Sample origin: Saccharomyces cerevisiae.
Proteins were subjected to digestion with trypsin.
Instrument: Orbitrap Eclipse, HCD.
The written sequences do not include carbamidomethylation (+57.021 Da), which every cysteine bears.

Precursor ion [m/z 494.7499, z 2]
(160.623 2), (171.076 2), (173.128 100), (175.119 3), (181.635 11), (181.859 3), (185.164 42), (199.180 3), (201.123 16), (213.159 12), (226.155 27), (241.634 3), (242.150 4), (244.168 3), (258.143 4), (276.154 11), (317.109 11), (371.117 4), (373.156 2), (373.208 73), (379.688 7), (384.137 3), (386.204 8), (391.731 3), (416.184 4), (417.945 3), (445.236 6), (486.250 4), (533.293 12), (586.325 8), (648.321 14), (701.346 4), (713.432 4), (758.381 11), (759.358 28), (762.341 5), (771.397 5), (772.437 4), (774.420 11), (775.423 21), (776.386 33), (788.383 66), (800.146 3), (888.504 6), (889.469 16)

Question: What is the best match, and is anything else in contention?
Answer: SISDNVPKE
Estimated probability: 0.98

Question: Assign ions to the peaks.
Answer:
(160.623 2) [unassigned], (171.076 2) [unassigned], (173.128 100) [a2+], (175.119 3) [unassigned], (181.635 11) [unassigned], (181.859 3) [unassigned], (185.164 42) [unassigned], (199.180 3) [unassigned], (201.123 16) [b2+], (213.159 12) [unassigned], (226.155 27) [int. PK], (241.634 3) [unassigned], (242.150 4) [unassigned], (244.168 3) [unassigned], (258.143 4) [y2-H2O+], (276.154 11) [y2+], (317.109 11) [int. SDN], (371.117 4) [unassigned], (373.156 2) [unassigned], (373.208 73) [y3+], (379.688 7) [unassigned], (384.137 3) [unassigned], (386.204 8) [unassigned], (391.731 3) [unassigned], (416.184 4) [unassigned], (417.945 3) [unassigned], (445.236 6) [unassigned], (486.250 4) [unassigned], (533.293 12) [unassigned], (586.325 8) [y5+], (648.321 14) [unassigned], (701.346 4) [y6+], (713.432 4) [unassigned], (758.381 11) [unassigned], (759.358 28) [unassigned], (762.341 5) [unassigned], (771.397 5) [unassigned], (772.437 4) [unassigned], (774.420 11) [unassigned], (775.423 21) [unassigned], (776.386 33) [unassigned], (788.383 66) [y7+], (800.146 3) [unassigned], (888.504 6) [unassigned], (889.469 16) [unassigned]